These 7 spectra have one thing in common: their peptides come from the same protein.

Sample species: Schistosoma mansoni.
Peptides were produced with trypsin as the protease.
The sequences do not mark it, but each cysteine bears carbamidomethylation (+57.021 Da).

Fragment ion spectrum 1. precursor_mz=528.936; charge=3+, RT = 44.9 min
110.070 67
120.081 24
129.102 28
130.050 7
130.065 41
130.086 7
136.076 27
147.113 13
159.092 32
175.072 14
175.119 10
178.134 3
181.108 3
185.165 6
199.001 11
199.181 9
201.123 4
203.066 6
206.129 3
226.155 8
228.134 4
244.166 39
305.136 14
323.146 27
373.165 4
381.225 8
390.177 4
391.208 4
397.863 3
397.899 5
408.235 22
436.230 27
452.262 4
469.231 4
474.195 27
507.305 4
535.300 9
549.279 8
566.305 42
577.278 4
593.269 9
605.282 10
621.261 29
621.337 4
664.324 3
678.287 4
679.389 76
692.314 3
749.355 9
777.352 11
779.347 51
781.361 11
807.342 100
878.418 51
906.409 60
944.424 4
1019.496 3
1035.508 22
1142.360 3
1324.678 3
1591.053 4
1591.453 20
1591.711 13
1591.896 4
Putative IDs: {"DSDRFWVLNAHPK": 0.99}
What each peak is: 807.342 b6, 679.389 y6, 110.070 imm(H), 906.409 b7, 779.347 a6, 878.418 a7, 566.305 y5, 244.166 y2, 159.092 imm(W), 621.261 b5, 129.102 y1-18, 323.146 int. NAH, 436.230 int. LNAH, 474.195 b4, 120.081 imm(F), 175.072 a2, 147.113 y1, 605.282 int. DRFW, 593.269 a5, 549.279 y5-17, 381.225 y3, 226.155 y2-18, 130.086 y1-17, 203.066 b2, 452.262 y4, 228.134 int. LN, 1019.496 b8

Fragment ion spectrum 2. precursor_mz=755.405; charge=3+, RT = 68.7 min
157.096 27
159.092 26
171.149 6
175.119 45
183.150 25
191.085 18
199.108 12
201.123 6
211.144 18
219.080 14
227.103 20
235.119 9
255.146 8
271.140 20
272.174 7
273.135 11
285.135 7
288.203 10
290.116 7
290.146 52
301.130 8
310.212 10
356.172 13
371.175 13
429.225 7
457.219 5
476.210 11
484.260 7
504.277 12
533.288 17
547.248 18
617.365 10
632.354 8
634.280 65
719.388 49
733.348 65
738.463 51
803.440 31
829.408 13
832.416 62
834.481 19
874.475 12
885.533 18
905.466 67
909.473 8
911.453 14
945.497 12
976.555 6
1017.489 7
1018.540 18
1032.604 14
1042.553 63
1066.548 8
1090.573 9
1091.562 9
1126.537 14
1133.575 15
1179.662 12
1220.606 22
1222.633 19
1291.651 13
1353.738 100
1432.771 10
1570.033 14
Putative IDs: {"GVNWVAFHPTLPIVVSAADDR": 0.90}
What each peak is: 1353.738 y13, 733.348 y7, 634.280 y6, 1042.553 y10, 832.416 y8, 290.146 y2, 175.119 y1, 157.096 b2, 159.092 imm(W), 183.150 int. LP-28, 271.140 b3, 1222.633 b11, 211.144 int. LP, 547.248 y5, 911.453 b8, 356.172 int. AFH, 945.497 y9, 199.108 int. PT, 476.210 y4, 273.135 int. NW-28, 1432.771 b13, 310.212 int. PIV, 235.119 int. HP, 301.130 int. NW, 285.135 int. FH, 429.225 a4, 457.219 b4
Likely co-fragmented peptide: GVQPANEPIGHFYLSQTFFFPQIRPK (4+), giving 738.463 y6, 885.533 y7, 1032.604 y8, 1179.662 y9

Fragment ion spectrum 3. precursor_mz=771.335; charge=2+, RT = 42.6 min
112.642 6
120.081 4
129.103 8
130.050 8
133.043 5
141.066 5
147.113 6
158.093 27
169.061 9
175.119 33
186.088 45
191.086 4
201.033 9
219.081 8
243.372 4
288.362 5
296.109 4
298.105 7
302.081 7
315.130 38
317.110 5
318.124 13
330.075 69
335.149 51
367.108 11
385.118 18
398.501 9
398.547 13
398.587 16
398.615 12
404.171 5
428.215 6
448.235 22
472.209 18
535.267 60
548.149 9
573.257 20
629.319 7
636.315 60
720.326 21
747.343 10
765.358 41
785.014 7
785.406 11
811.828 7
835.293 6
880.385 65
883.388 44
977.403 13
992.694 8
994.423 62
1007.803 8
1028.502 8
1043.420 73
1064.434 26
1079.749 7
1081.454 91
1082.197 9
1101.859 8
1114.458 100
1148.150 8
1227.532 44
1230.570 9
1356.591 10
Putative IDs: {"NAELACYFTHCR": 0.99}
What each peak is: 1114.458 y8, 1043.420 y7, 335.149 y2, 186.088 b2, 1227.532 y9, 883.388 y6, 315.130 b3, 175.119 y1, 158.093 a2, 720.326 y5, 573.257 y4, 472.209 y3, 318.124 y2-17, 1356.591 y10, 169.061 b2-17, 298.105 b3-17, 428.215 b4, 133.043 imm(C(cam)), 120.081 imm(F)

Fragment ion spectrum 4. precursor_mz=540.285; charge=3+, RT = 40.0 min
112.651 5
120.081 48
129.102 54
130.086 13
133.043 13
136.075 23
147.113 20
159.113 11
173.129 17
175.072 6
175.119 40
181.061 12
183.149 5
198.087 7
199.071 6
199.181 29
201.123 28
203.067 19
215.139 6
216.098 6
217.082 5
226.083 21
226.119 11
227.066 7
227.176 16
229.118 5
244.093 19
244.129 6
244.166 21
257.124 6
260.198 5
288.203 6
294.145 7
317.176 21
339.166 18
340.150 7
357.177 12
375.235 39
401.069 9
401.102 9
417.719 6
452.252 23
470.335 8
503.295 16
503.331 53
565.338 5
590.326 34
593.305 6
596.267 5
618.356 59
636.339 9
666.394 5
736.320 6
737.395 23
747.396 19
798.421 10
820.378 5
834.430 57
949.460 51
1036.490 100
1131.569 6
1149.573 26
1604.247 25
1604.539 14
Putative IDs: {"QDLLLSDSEDKSIR": 0.90}
What each peak is: 1036.490 y9, 618.356 y5, 834.430 y7, 503.331 y4, 949.460 y8, 175.119 y1, 375.235 y3, 199.181 int. LL-28, 201.123 int. LS, 1149.573 y10, 452.252 b4-18, 226.083 b2-18, 244.093 b2, 203.067 int. SD, 747.396 y6, 339.166 b3-18, 173.129 int. LS-28, 227.176 int. LL, 357.177 b3, 227.066 b2-17, 340.150 b3-17, 216.098 a2, 288.203 y2, 199.071 int. SE-18, 1131.569 y10-18, 417.719 y7^2, 244.129 int. DK, 175.072 int. SD-28, 565.338 b5-18, 217.082 int. SE, 229.118 int. DL

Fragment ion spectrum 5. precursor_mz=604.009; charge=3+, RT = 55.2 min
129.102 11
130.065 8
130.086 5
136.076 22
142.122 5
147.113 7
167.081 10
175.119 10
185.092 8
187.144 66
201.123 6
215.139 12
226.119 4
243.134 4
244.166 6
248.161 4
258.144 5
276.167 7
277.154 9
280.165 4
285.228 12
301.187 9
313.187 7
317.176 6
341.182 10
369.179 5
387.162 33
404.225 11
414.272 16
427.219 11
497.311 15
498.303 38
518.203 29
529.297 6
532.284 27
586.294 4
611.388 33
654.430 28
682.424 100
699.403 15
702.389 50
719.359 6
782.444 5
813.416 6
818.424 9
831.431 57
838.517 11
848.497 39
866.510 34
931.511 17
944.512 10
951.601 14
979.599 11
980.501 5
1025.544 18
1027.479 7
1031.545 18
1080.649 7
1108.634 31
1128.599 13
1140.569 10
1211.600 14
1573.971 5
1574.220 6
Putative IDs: {"RLLDLAPSIEVAQQTR": 0.99}
What each peak is: 682.424 b6, 831.431 y7, 702.389 y6, 848.497 b8-18, 498.303 b4, 866.510 b8, 611.388 b5, 1108.634 b10, 654.430 a6, 532.284 y4, 1031.545 y9, 951.601 a9, 1128.599 y10, 215.139 int. IE-28, 404.225 y3, 427.219 int. PSIE, 979.599 b9, 838.517 a8, 175.119 y1, 167.081 int. PS-18, 944.512 y8, 185.092 int. PS, 276.167 y2, 813.416 y7-18, 201.123 int. SI, 243.134 int. IE, 586.294 y5-17

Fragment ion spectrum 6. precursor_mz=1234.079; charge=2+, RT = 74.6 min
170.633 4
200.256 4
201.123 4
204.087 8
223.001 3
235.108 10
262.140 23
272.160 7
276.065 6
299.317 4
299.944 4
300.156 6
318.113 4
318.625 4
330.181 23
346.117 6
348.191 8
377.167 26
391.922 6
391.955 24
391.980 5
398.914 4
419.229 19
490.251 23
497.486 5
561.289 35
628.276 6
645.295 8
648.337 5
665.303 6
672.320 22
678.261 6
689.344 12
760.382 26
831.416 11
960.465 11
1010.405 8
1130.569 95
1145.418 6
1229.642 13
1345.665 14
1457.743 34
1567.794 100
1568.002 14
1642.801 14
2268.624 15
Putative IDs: {"FSLAMDCGQLDVGLEAAQALDDK": 0.99}
What each peak is: 1567.794 y15-18, 1130.569 y11, 561.289 y5, 1457.743 y14, 760.382 y7, 377.167 y3, 330.181 b3-18, 262.140 y2, 490.251 y4, 672.320 y6-17, 419.229 b4, 1229.642 y12, 689.344 y6, 960.465 y9, 831.416 y8, 235.108 b2, 348.191 b3, 1010.405 b9, 272.160 int. SLA, 346.117 int. CGQ, 665.303 b6, 276.065 int. DC, 300.156 int. GLE, 201.123 int. SL, 318.113 int. AMD

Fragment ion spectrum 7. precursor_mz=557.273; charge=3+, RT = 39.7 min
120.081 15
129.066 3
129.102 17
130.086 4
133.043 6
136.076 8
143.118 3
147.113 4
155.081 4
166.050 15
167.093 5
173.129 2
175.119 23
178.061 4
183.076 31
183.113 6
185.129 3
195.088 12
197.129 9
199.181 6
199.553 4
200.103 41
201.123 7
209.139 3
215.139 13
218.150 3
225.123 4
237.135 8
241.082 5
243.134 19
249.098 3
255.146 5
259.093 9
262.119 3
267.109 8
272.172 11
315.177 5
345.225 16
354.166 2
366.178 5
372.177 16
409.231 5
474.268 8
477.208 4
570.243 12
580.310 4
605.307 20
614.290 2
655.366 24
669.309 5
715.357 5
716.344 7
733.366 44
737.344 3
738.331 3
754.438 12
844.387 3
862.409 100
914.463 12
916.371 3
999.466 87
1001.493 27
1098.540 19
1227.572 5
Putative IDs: {"GHFNNVSCVVFHPR": 0.99}
What each peak is: 1001.493 y8, 655.366 y5, 175.119 y1, 120.081 imm(F), 195.088 b2, 754.438 y6, 914.463 y7, 570.243 b5, 272.172 y2, 133.043 imm(C(cam)), 409.231 y3, 167.093 a2, 669.309 b6, 255.146 y2-17, 916.371 b8, 738.331 b7-18

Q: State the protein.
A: Coatomer subunit alpha (A0A5K4F234).

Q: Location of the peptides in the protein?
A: GVNWVAFHPTLPIVVSAADDR (228-248), GHFNNVSCVVFHPR (268-281), QDLLLSDSEDKSIR (282-295), DSDRFWVLNAHPK (311-323), FSLAMDCGQLDVGLEAAQALDDK (685-707), NAELACYFTHCR (1165-1176), RLLDLAPSIEVAQQTR (1208-1223).

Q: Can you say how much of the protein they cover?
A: Coverage by residue: 113 of 1306 (9%).